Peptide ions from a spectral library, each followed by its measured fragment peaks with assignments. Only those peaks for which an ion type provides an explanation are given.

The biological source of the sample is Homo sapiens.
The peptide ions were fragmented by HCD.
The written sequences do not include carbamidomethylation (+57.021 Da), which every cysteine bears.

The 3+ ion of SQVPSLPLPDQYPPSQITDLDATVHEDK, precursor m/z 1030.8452
101.07 10 imm. Q
110.07 7 imm. H
129.10 7 y1-H2O
136.08 24 imm. Y
147.11 8 y1
167.08 7 int(PS-H2O)
183.15 5 int(LP-CO)
185.09 6 int(PS)
187.14 35 int(IT-CO)
199.07 6 b2-NH3
200.14 6 int(QV-CO)
201.12 6 int(SL)
211.14 6 int(LP)
215.14 17 int(IT)
216.10 100 b2
228.13 6 int(QV)
280.17 10 int(PSL-H2O)
298.18 11 int(PSL)
315.17 23 b3
325.19 6 int(QVP)
329.18 5 int(SQI)
341.15 9 int(PDQ)
504.21 8 int(PDQY)
508.31 9 int(PSLPL)
528.24 11 y4
594.32 8 b6-H2O
612.33 8 b6
714.35 13 int(PLPDQY)
799.39 8 y7
883.43 42 y16^2
914.42 6 y8
1027.50 6 y9
1135.03 15 y20^2
1142.52 6 y10
1240.10 16 y22^2
1243.58 13 y11
1356.66 5 y12
1388.69 12 y25^2
1765.86 20 y16
Confidence: firm

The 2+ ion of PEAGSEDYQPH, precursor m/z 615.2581
102.06 10 imm. E
110.07 17 imm. H
136.08 52 imm. Y
156.08 26 y1
199.11 53 a2
226.12 6 int(QP)
227.10 73 b2
235.12 41 y2-H2O
253.13 100 y2
279.10 7 int(DY)
298.14 25 b3
364.16 6 y3-NH3
544.25 11 y4
606.25 11 parent-H2O^2
659.27 11 y5
686.26 18 b7
875.35 7 y7
932.37 21 y8
985.40 8 y9-H2O
986.39 7 y9-NH3
1003.41 48 y9
1132.46 15 y10
Confidence: firm